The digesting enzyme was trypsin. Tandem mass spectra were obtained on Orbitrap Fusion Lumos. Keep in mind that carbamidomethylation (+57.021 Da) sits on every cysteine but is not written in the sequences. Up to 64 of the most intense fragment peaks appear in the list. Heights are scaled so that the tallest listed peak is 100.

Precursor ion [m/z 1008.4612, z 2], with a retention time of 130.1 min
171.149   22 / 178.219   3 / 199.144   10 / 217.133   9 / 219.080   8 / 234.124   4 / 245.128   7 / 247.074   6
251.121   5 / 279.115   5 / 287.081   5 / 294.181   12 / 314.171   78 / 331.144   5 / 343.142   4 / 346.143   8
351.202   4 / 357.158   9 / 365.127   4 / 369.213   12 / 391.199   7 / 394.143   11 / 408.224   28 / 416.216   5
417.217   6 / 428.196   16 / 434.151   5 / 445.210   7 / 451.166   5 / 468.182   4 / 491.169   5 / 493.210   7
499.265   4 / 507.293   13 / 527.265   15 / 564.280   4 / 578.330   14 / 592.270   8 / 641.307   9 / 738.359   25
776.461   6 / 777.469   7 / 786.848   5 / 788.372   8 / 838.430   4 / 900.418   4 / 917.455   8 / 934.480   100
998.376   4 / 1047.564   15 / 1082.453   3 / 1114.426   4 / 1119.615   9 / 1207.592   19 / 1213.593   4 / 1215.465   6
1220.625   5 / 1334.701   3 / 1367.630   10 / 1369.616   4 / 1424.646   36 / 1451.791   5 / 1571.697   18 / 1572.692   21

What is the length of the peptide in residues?
A total of 17 residues.

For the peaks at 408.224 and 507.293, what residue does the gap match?
For a gap of 99.069, the match is valine (V), with residue mass 99.068.

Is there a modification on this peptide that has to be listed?
Modifications to report: none.

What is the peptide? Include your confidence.
VVDMFGCCLPVCAVNFK 0.99

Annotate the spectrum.
934.480 is y8 | 314.171 is b3 | 1424.646 is y12 | 408.224 is y3 | 738.359 is y6 | 171.149 is a2 | 1207.592 is y10 | 428.196 is int. PVCA | 1047.564 is y9 | 527.265 is int. PVCAV | 578.330 is y5 | 507.293 is y4 | 294.181 is y2 | 394.143 is int. DMF | 199.144 is b2 | 1367.630 is y11 | 357.158 is int. PVC | 641.307 is int. PVCAVN | 917.455 is y8-NH3 | 346.143 is int. VDM | 219.080 is int. DM-CO | 493.210 is int. VDMF | 445.210 is b4 | 391.199 is y3-NH3 | 247.074 is int. DM | 417.217 is a4 | 451.166 is int. DMFG | 434.151 is int. CCL | 331.144 is int. VCA | 251.121 is int. MF-CO | 279.115 is int. MF | 365.127 is int. FGC | 1082.453 is b9

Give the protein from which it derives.
Chitobiosyldiphosphodolichol beta-mannosyltransferase (ALG1, Q9BT22), residues 379 to 395.

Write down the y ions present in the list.
y2, y3, y4, y5, y6, y8, y9, y10, y11 and y12.